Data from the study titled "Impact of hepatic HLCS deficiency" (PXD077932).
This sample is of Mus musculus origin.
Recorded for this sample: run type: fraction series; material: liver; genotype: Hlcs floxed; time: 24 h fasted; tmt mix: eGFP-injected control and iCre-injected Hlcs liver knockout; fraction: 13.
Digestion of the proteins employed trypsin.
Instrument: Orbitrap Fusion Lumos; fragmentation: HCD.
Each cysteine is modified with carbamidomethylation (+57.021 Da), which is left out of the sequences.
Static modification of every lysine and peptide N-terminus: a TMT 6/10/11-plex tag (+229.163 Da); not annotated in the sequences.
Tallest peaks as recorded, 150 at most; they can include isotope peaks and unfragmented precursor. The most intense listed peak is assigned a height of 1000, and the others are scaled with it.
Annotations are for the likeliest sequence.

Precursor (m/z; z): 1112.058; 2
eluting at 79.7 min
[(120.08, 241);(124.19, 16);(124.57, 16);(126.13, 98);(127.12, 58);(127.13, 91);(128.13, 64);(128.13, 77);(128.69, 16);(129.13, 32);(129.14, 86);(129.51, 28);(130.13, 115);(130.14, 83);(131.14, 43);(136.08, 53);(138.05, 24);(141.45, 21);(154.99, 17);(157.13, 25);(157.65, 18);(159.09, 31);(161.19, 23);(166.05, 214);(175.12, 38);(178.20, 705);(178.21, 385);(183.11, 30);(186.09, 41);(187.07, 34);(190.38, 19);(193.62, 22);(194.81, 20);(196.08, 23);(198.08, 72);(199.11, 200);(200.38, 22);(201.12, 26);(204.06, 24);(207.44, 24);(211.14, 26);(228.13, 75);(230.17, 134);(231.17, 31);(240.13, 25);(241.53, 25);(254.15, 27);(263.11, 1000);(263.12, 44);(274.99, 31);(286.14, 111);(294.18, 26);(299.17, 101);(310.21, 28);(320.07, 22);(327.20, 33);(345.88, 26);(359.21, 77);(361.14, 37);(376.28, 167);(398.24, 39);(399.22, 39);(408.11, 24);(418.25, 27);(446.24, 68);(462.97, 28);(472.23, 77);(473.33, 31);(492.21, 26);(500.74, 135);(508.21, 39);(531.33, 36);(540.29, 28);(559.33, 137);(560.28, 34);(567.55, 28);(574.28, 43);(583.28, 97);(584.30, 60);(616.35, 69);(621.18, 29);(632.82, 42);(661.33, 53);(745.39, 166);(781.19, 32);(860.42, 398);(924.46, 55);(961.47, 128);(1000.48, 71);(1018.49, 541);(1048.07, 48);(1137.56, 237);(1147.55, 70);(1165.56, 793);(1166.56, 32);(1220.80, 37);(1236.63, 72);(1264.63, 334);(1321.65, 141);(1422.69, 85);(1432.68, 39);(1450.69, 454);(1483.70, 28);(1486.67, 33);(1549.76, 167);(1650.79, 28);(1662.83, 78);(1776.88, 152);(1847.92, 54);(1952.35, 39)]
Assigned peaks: immonium F at 120.08, reporter ion at 126.13, reporter ion at 127.12, reporter ion at 127.13, reporter ion at 128.13, reporter ion at 128.13, reporter ion at 129.13, reporter ion at 129.14, reporter ion at 130.13, reporter ion at 130.14, reporter ion at 131.14, y1 at 166.05, int(SL-H2O) at 183.11, int(NA) at 186.09, int(GE) at 187.07, y2-CH4SO at 199.11, int(SL) at 201.12, int(IP) at 211.14, int(LN) at 228.13, whole tag at 230.17, whole tag 13C at 231.17, y2 at 263.11, int(VGE) at 286.14, int(LNA) at 299.17, int(VLN) at 327.20, b1 at 359.21, int(VLNA) at 398.24, int(GEVL) at 399.22, a2 at 418.25, b2 at 446.24, a3 at 531.33, b3 at 559.33, b4 at 616.35, b5 at 745.39, b6 at 860.42, b7 at 961.47, b8-H2O at 1000.48, b8 at 1018.49, a9 at 1137.56, b9-H2O at 1147.55, b9 at 1165.56, b9 13C at 1166.56, a10 at 1236.63, b10 at 1264.63, b11 at 1321.65, a12 at 1422.69, b12-H2O at 1432.68, b12 at 1450.69, b13 at 1549.76, b14 at 1662.83, b15 at 1776.88, b16 at 1847.92
Rank 1: ESLGEDTGFVGEVLNAIPM[+15.9949]
Est. probability: 0.55
Lower-ranked matches: ESLGEDTGFVGEVLNAIP[+15.9949]M (0.45)
Same sequence; the site is what is uncertain.
Species: Mus musculus